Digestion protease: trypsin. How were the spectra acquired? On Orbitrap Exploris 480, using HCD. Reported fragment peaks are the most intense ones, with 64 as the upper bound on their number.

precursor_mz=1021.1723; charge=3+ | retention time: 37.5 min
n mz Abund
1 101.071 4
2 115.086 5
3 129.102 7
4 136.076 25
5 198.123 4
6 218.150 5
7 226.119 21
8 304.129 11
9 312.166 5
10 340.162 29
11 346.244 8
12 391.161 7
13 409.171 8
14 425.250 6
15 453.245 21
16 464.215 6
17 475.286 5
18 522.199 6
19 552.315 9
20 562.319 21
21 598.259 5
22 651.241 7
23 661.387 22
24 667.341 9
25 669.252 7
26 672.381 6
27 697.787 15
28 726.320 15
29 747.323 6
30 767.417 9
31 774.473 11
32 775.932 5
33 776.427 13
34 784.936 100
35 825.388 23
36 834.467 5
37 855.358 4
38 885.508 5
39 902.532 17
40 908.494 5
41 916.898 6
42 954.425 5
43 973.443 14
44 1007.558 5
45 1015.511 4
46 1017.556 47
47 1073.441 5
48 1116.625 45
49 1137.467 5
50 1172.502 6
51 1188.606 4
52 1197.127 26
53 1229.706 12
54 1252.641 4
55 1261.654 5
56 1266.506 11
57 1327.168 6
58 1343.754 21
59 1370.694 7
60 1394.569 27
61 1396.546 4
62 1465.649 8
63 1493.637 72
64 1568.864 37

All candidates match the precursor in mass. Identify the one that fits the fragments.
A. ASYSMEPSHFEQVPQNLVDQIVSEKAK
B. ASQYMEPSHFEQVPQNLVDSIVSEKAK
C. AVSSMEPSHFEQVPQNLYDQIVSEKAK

Result: A, ASYSMEPSHFEQVPQNLVDQIVSEKAK. How many b and y ions match? 29 for A, 6 for B and 8 for C.

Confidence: 0.99
Assigned peaks:
imm. Q: 101.07
y1-H2O: 129.10
imm. Y: 136.08
internal-PQ-CO: 198.12
y2: 218.15
internal-PQ: 226.12
b3-H2O: 304.13
internal-PQN: 340.16
y3: 346.24
b4-H2O: 391.16
b4: 409.17
internal-QVPQ: 453.25
y4: 475.29
b5-H2O: 522.20
internal-PQNLV: 552.32
y5: 562.32
internal-PSHFE: 598.26
b6-H2O: 651.24
y6: 661.39
internal-PQNLVD: 667.34
b6: 669.25
y12^2: 672.38
b12^2: 697.79
internal-PSHFEQ: 726.32
b13^2: 747.32
y7: 774.47
y14-H2O^2: 775.93
y14-NH3^2: 776.43
y14^2: 784.94
y15^2: 834.47
y8-NH3: 885.51
y8: 902.53
b16^2: 916.90
b17^2: 973.44
y9: 1017.56
y10: 1116.63
b10: 1137.47
y21-NH3^2: 1188.61
y21^2: 1197.13
y11: 1229.71
y22-H2O^2: 1252.64
y22^2: 1261.65
b11: 1266.51
y23^2: 1327.17
y12: 1343.75
y24^2: 1370.69
b12: 1394.57
a13: 1465.65
b13: 1493.64
y14: 1568.86